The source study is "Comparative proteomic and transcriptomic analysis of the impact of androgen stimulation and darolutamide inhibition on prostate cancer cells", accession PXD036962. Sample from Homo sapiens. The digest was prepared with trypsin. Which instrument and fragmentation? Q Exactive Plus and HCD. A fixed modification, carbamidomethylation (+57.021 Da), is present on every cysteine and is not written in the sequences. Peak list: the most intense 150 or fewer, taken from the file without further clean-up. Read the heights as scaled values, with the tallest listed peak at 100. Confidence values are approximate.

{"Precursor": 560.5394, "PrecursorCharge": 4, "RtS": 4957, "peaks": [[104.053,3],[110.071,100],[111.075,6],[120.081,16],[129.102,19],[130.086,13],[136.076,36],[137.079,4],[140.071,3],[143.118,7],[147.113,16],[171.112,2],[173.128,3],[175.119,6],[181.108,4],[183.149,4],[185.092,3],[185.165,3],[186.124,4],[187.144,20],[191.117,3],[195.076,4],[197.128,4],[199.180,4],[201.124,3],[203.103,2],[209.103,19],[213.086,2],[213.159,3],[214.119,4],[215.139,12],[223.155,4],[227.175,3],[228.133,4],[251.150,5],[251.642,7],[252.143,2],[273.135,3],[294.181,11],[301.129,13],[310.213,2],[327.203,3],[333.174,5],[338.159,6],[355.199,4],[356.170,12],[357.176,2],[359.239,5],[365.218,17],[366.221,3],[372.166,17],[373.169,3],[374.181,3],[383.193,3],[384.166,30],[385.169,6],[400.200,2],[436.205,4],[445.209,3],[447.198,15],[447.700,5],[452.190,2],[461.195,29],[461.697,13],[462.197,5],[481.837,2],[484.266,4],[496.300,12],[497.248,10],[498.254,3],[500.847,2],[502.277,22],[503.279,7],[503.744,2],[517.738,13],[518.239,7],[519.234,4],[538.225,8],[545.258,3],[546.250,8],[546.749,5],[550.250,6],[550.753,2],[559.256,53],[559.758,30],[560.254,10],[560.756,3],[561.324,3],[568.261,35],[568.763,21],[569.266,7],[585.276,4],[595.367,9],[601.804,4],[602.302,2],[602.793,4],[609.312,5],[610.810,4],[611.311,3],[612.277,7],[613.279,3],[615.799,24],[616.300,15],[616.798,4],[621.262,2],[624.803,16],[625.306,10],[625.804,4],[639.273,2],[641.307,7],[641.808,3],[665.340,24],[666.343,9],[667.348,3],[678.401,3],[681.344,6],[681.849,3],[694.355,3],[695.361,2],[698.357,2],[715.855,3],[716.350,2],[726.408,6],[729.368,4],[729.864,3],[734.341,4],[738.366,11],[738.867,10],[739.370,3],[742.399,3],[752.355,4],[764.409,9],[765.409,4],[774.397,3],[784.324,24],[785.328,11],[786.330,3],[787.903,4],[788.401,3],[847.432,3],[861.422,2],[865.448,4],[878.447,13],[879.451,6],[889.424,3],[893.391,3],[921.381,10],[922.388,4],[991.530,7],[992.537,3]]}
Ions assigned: y1 +K at 147.113, y2 +F at 294.181, y3 +A at 365.218, y4 +H at 502.277, y4^2 at 251.642, y5 +Y at 665.340, y5^2 at 333.174, y6 +V at 764.409, y7 +N at 878.447, y8 +L at 991.530, b3 +[Formyl]-FAH at 384.166, b4 +I at 497.248, b5 +D at 612.277, b7 +GD at 784.324, b8 +H at 921.381, b8^2 at 461.195, b9^2 +L at 517.738, b10^2 +T at 568.261, b11^2 +L at 624.803, b12^2 +L at 681.344, b13^2 +N at 738.366, b14^2 +V at 787.903, y1-18 at 129.102, y1-17 at 130.086, y4-18 at 484.266, y7-17 at 861.422, b8-18^2 at 452.190, b11-18^2 at 615.799, b13-18^2 at 729.368, a3 at 356.170, a8 at 893.391, internal AH-28 at 181.108, internal NV-28 at 186.124, internal LT-28 at 187.144, internal LT-18 at 197.128, internal LL-28 at 199.180, internal AH at 209.103, internal NV at 214.119, internal LT at 215.139, internal HI-28 at 223.155, internal LL at 227.175, internal LN at 228.133, internal HI at 251.150, internal YH-28 at 273.135, internal YH at 301.129, internal LNV at 327.203, internal YHA at 372.166, internal VYH at 400.200, internal YHAF at 519.234, imm(H) at 110.071, imm(F) at 120.081, imm(Y) at 136.076, imm(H) 13C at 111.075, imm(Y) 13C at 137.079, y4^2 13C at 252.143, a3 13C at 357.176, y3 13C at 366.221, internal YHA 13C at 373.169, b3 13C at 385.169, b8^2 13C at 461.697, b8^2 13C2 at 462.197, b4 13C at 498.254, y4 13C at 503.279, b9^2 13C at 518.239, b10^2 13C at 568.763, b10^2 13C2 at 569.266, b5 13C at 613.279, b11-18^2 13C at 616.300, b11-18^2 13C2 at 616.798, b11^2 13C at 625.306, b11^2 13C2 at 625.804, y5 13C at 666.343, y5 13C2 at 667.348, b12^2 13C at 681.849, b13-18^2 13C at 729.864, b13^2 13C at 738.867, b13^2 13C2 at 739.370, y6 13C at 765.409, b7 13C at 785.328, b7 13C2 at 786.330, b14^2 13C at 788.401, y7 13C at 879.451, b8 13C at 922.388, y8 13C at 992.537
Peptide: [Formyl]-FAHIDGDHLTLLNVYHAFK (75%)
Precursor neutral mass: 2238.128 Da